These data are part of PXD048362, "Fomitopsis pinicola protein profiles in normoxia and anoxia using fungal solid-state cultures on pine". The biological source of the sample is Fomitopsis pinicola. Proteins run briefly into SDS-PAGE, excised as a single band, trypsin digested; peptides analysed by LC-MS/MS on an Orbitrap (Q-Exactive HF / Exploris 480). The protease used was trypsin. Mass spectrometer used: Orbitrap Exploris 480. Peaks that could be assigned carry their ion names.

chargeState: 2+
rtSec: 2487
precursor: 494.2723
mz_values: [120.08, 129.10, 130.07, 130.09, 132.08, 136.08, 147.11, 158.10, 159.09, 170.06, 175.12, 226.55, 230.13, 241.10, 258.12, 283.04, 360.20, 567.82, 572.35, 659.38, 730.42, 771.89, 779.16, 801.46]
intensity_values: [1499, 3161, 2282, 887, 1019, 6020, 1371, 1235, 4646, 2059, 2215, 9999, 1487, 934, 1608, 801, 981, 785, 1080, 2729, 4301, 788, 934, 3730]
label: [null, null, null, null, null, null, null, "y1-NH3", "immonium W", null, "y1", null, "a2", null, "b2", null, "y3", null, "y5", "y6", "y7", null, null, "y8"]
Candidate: WAASLVANR 99%
Modified residues: none
Explained intensity: 42%
Precursor neutral mass: 986.530 Da
Residues whose order the peaks leave open: L5-V6, A7-N8